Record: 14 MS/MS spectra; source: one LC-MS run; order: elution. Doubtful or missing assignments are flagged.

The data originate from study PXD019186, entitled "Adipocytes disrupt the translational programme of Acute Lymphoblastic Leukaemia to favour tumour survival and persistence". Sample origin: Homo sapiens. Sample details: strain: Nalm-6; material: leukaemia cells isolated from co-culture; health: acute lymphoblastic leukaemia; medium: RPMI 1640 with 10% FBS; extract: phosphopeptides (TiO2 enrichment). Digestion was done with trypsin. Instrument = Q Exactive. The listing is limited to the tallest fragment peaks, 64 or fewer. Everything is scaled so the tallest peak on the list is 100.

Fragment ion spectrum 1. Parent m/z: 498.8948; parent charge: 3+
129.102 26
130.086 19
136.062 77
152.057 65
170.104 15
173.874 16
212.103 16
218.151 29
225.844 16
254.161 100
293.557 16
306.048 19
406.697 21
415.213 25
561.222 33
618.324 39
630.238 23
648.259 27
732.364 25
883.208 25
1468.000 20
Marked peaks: y2 = 218.15, y6 = 618.32, y7 = 732.36, y8++ = 415.21, b2 = 254.16, y1-H2O = 129.10, y1-NH3 = 130.09, y8-NH3++ = 406.70, b5-H2O = 561.22, b6-H2O = 648.26, int(PN) = 212.10
Leading candidate: RPS(ph)ASSPNNNTAAK, probability 60% / RPSASS(ph)PNNNTAAK, probability 20% / RPSAS(ph)SPNNNTAAK, probability 10%
These differ only in where the modification sits.
From protein: Lysine-specific demethylase PHF2 (PHF2, O75151)
Protein positions: 1054-1067
Observed mass: 1493.663 Da

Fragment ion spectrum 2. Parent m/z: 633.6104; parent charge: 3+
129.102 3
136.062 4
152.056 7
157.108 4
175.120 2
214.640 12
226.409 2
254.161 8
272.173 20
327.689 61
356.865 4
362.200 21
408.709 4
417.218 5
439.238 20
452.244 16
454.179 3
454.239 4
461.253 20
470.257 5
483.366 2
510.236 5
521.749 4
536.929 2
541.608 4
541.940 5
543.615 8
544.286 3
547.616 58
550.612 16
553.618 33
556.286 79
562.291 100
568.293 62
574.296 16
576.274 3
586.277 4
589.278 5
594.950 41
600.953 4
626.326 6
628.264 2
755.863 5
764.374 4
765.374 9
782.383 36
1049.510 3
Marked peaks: y1 = 175.12, y2 = 272.17, y3++ = 214.64, y5++ = 327.69, y8++ = 510.24, b2 = 254.16, b4 = 454.24, b6 = 626.33, y1-H2O = 157.11, y6-H3PO4++ = 362.20, y8-H3PO4++ = 461.25, b8-H3PO4 = 782.38, p-H3PO4+++ = 600.95
Leading candidate: RPAEATSS(ph)PTS(ph)PERPR, probability 95%
Monoisotopic mass: 1897.8085 Da
Cleavages seen: 8 of 15
From protein: Multiple myeloma tumor-associated protein 2 (MMTAG2, Q9BU76)
Protein positions: 210-225
Observed mass: 1897.809 Da

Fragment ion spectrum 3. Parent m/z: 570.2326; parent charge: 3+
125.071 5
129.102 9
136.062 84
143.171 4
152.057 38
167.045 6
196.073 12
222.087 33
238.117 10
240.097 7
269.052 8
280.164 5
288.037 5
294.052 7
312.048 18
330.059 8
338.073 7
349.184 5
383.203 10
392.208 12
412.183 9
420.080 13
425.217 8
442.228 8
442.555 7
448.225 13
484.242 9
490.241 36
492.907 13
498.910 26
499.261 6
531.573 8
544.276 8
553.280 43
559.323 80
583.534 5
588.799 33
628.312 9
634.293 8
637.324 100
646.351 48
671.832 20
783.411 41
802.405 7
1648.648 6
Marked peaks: y3 = 349.18, y5 = 559.32, y5++ = 280.16, y6 = 646.35, y7 = 783.41, y7++ = 392.21, y10++ = 553.28, y11++ = 588.80, y12++ = 637.32, y12+++ = 425.22, b2 = 269.05, y7-H2O++ = 383.20, y10-H2O++ = 544.28, y13-H3PO4++ = 671.83, b3-H3PO4 = 338.07
Leading candidate: S(ph)TS(ph)PAGQHHSPISSR, probability 75% / ST(ph)S(ph)PAGQHHSPISSR, probability 25%
These differ only in where the modification sits.
From protein: Zinc finger CCCH domain-containing protein 13 (ZC3H13, Q5T200)
Protein positions: 316-330
Observed mass: 1707.676 Da

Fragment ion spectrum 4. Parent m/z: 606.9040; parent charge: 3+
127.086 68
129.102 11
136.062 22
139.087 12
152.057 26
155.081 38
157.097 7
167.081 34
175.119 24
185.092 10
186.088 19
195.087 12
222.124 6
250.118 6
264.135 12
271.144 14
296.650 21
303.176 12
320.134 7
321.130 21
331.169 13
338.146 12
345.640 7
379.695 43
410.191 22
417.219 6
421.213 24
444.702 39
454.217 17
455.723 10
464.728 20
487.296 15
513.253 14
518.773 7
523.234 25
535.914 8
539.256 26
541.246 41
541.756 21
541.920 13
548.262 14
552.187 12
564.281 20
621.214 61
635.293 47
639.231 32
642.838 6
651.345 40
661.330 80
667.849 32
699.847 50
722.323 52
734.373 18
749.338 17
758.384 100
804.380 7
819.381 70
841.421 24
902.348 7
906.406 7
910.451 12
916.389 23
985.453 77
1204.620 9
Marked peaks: y1 = 175.12, y2 = 303.18, y3 = 417.22, y4 = 548.26, y5 = 635.29, y6 = 722.32, y7 = 819.38, y7++ = 410.19, b4 = 552.19, b5 = 639.23, y8-H3PO4++ = 444.70, y9-H3PO4 = 985.45, y10-H3PO4++ = 541.76, b4-H3PO4 = 454.22, b5-H3PO4 = 541.25, b5-H2O = 621.21, b8-H3PO4 = 902.35
Leading candidate: RNS(ph)NSPPS(ph)PSSMNQR, probability 98%
Monoisotopic mass: 1817.6917 Da
Cleavages seen: 9 of 14
From protein: Interferon regulatory factor 2-binding protein 2 (IRF2BP2, Q7Z5L9)
Protein positions: 453-467
Observed mass: 1817.690 Da

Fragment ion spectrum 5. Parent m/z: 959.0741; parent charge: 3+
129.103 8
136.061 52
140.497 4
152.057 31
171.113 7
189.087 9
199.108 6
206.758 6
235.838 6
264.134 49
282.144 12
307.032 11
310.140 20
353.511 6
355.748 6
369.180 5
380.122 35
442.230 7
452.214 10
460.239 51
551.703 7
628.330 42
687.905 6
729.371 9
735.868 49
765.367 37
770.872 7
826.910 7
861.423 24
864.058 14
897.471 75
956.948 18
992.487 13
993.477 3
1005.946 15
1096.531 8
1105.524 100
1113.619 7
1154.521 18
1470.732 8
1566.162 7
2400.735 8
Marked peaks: y4 = 460.24, y6 = 628.33, y7 = 729.37, y9 = 897.47, y14 = 1470.73, y14++ = 735.87, y19++ = 1005.95, y22++ = 1154.52, b2 = 189.09, y1-H2O = 129.10, y4-H2O = 442.23, y19-H3PO4++ = 956.95, y20-H3PO4++ = 992.49, y22-H3PO4++ = 1105.52, b4-H2O = 369.18, int(PT-CO) = 171.11, int(PT) = 199.11, int(PTT(ph)) = 380.12
Leading candidate: TSPTT(ph)PEASATNS(ph)PC(cam)TSKPATPAPSEK, probability 35% / TS(ph)PTTPEASATNS(ph)PC(cam)TSKPATPAPSEK, probability 15% / TSPTT(ph)PEAS(ph)ATNSPC(cam)TSKPATPAPSEK, probability 10% / TSPTT(ph)PEASAT(ph)NSPC(cam)TSKPATPAPSEK, probability 5%
These differ only in where the modification sits.
Observed mass: 2874.200 Da

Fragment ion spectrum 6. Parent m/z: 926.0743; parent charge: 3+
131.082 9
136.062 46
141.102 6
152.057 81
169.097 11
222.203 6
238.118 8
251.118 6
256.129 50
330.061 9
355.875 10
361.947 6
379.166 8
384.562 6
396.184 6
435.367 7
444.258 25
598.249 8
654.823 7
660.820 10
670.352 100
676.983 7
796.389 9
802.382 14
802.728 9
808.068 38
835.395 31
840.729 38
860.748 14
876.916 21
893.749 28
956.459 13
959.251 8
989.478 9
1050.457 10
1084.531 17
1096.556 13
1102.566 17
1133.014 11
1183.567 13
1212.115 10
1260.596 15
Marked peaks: b3 = 256.13, b11 = 989.48, b12 = 1102.57, y4-H3PO4 = 444.26, y6-H3PO4 = 670.35, y9-H3PO4 = 1050.46, y22-H3PO4++ = 1133.01, y25-H3PO4++ = 1260.60, b3-H2O = 238.12, b5-H2O = 396.18, a2 = 131.08
Leading candidate: SAPASPNHAGVLSAHSSGAQT(ph)PESLS(ph)R, probability 45% / SAPASPNHAGVLSAHSSGAQT(ph)PES(ph)LSR, probability 30%
These differ only in where the modification sits.
Observed mass: 2775.201 Da

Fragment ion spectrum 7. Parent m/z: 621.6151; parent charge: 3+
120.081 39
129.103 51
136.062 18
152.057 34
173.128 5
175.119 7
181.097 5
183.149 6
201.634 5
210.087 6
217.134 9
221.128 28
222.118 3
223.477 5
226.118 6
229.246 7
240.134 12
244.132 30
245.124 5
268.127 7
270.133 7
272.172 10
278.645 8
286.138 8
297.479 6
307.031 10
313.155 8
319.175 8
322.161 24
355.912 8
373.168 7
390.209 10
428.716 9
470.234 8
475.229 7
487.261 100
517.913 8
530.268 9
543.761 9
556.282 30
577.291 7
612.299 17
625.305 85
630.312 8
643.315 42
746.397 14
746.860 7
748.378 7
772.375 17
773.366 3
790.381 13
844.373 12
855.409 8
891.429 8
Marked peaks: y1 = 175.12, y3 = 319.18, y4 = 390.21, y5 = 487.26, y5++ = 244.13, b3 = 373.17, b5 = 630.31, y5-NH3 = 470.23, y6-H3PO4 = 556.28, y6-H3PO4++ = 278.65, y7-H3PO4 = 643.32, y7-H3PO4++ = 322.16, y8-H3PO4 = 790.38, y9-H3PO4 = 891.43, b2-H2O = 240.13, b5-H2O = 612.30, b7-H2O++ = 428.72, imm F = 120.08
Leading candidate: EKDKEPFTFSS(ph)PASGR, probability 98%
Monoisotopic mass: 1861.8248 Da
Cleavages seen: 6 of 15
From protein: Transcription initiation factor TFIID subunit 2 (TAF2, Q6P1X5)
Protein positions: 1175-1190
Observed mass: 1861.823 Da

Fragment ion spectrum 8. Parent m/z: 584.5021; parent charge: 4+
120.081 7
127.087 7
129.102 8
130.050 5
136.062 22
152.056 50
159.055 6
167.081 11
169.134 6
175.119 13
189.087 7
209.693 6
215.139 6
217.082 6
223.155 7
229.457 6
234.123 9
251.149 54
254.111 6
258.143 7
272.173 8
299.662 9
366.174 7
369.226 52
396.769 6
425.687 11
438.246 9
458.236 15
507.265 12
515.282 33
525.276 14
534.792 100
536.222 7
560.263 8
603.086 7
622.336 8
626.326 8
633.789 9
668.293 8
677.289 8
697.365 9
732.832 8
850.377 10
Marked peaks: y1 = 175.12, y2 = 272.17, y3 = 369.23, y4 = 536.22, b2 = 251.15, b3 = 366.17, b5 = 626.33, b6 = 697.37, b11++ = 633.79, y4-H3PO4 = 438.25, y5-H3PO4 = 525.28, b10-H2O++ = 560.26, b12-H2O++ = 668.29, b13-H2O++ = 732.83, a2 = 223.16, imm F = 120.08
Leading candidate: LHDFLAHSSEESEETSS(ph)PPR, probability 98%
Monoisotopic mass: 2333.9801 Da
Cleavages seen: 9 of 19
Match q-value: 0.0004
From protein: Transcriptional regulator ATRX (ATRX, P46100)
Protein positions: 18-37
Observed mass: 2333.979 Da

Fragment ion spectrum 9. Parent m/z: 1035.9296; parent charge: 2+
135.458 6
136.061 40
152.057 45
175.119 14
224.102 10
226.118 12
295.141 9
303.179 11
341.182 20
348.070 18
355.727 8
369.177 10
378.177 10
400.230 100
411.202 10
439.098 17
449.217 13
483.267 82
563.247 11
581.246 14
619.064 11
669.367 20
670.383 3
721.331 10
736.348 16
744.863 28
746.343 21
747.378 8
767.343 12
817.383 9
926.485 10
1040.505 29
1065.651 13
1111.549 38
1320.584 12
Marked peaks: y1 = 175.12, y2 = 303.18, y3 = 400.23, y4 = 581.25, y6 = 767.34, b4 = 369.18, y4-H3PO4 = 483.27, y6-H3PO4 = 669.37, y9-H3PO4 = 1040.51, y10-H3PO4 = 1111.55, a4 = 341.18, int(PQ) = 226.12
Leading candidate: (pyro)-QGSITS(ph)PQANEQSVT(ph)PQR, probability 60% / (pyro)-QGSIT(ph)SPQANEQSVT(ph)PQR, probability 35%
These differ only in where the modification sits.
From protein: Serine/arginine repetitive matrix protein 2 (SRRM2, Q9UQ35)
Protein positions: 852-869
Observed mass: 2069.845 Da

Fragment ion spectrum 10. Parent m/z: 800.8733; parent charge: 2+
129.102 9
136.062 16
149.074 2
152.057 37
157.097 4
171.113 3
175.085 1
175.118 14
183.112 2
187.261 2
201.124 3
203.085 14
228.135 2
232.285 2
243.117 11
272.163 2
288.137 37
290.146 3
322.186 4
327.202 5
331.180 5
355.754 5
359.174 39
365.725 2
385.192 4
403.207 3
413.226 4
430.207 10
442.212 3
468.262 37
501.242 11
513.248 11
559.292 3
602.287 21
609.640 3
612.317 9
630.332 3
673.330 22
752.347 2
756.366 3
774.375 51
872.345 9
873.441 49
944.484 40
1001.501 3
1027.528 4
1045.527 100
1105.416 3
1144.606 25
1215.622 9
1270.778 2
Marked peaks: y1 = 175.12, y2 = 290.15, y8 = 872.35, b2 = 157.10, b3 = 288.14, b4 = 359.17, b6 = 559.29, b7 = 630.33, b13 = 1144.61, y4-H3PO4 = 430.21, y5-H3PO4 = 501.24, y6-H3PO4 = 602.29, y7-H3PO4 = 673.33, y8-H3PO4 = 774.38, y9-H3PO4 = 873.44, y10-H3PO4 = 944.48, y11-H3PO4 = 1045.53, y13-H3PO4 = 1215.62, b7-H2O = 612.32, a2 = 129.10, a4 = 331.18, int(AV) = 171.11, int(VT-H2O) = 183.11, int(VT) = 201.12, int(MA) = 203.09
Leading candidate: GVMAVTAVTATAAS(ph)DR, probability 80% / GVMAVTAVTAT(ph)AASDR, probability 15%
These differ only in where the modification sits.
From protein: Hepatoma-derived growth factor-related protein 2 (HDGFL2, Q7Z4V5)
Protein positions: 124-139
Observed mass: 1599.732 Da

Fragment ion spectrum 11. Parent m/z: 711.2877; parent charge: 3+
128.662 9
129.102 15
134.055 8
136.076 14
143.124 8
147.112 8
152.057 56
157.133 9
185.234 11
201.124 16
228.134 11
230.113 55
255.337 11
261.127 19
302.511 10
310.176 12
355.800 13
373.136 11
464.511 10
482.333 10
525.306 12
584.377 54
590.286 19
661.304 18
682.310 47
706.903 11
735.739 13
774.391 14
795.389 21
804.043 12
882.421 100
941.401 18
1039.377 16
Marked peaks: y1 = 147.11, y2 = 310.18, y5 = 682.31, y6 = 795.39, y7 = 882.42, y1-H2O = 129.10, y10-H3PO4++ = 590.29, b11-H3PO4 = 1039.38, int(DEQ) = 373.14, imm Y = 136.08
Leading candidate: TGSNIS(ph)GASS(ph)DISLDEQYK, probability 15% / TGS(ph)NISGASS(ph)DISLDEQYK, probability 15% / TGSNIS(ph)GAS(ph)SDISLDEQYK, probability 10% / TGS(ph)NISGAS(ph)SDISLDEQYK, probability 10%
These differ only in where the modification sits.
Observed mass: 2130.841 Da

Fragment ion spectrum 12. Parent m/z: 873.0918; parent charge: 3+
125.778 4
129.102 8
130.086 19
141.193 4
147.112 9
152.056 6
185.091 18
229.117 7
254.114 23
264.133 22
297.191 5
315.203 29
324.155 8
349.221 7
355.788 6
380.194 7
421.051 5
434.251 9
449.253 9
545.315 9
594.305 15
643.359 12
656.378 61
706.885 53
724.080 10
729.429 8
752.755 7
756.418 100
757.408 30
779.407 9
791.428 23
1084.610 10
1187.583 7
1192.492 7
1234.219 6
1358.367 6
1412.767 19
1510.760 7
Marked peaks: y1 = 147.11, y3 = 315.20, y6 = 656.38, y10 = 1187.58, y10++ = 594.31, y13 = 1510.76, b2 = 185.09, y1-H2O = 129.10, y1-NH3 = 130.09, y3-H2O = 297.19, y10-H3PO4++ = 545.32, y13-H3PO4 = 1412.77, y13-H3PO4++ = 706.89, y20-H3PO4++ = 1084.61, b3-H3PO4 = 254.11, int(PPE) = 324.16, int(LPTH) = 449.25, int(PPLPTH) = 643.36
Leading candidate: SPS(ph)PPLPTHIPPEPPRT(ph)PPFPAK, probability 85%
Monoisotopic mass: 2616.2543 Da
Cleavages seen: 6 of 22
From protein: Phosphatase and actin regulator 4 (PHACTR4, Q8IZ21)
Protein positions: 342-364
Observed mass: 2616.254 Da

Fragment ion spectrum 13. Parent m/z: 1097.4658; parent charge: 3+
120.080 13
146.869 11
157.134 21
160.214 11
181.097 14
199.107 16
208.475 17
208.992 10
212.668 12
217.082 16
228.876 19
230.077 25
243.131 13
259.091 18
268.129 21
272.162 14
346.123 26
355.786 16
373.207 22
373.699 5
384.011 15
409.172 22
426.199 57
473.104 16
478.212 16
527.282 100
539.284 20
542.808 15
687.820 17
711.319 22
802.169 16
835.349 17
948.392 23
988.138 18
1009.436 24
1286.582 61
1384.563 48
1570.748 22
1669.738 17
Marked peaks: y3 = 373.21, y5 = 527.28, y9 = 1009.44, y12 = 1384.56, y15++ = 835.35, b3 = 272.16, b9 = 948.39, y7-H3PO4 = 711.32, y12-H3PO4 = 1286.58, a2 = 157.13, int(PT-H2O) = 181.10, int(PT) = 199.11, int(SE) = 217.08, int(LE) = 243.13, int(EE) = 259.09, int(SEE) = 346.12
Leading candidate: ALSEEMADTLEEGSASPTSPDYSLDS(ph)PGPEK, probability 85%
Monoisotopic mass: 3289.3745 Da
Cleavages seen: 7 of 30
From protein: SAM and SH3 domain-containing protein 3 (SASH3, O75995)
Protein positions: 95-125
Observed mass: 3289.376 Da

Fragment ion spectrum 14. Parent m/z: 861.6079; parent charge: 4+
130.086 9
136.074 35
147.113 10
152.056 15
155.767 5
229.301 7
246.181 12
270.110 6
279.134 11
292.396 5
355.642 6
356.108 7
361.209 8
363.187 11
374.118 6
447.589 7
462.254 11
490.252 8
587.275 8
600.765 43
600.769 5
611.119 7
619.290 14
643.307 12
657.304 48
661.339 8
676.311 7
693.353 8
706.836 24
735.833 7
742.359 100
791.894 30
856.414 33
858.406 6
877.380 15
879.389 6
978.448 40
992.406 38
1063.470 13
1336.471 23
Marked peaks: none made
Leading candidate: unassigned
Observed mass: 3442.402 Da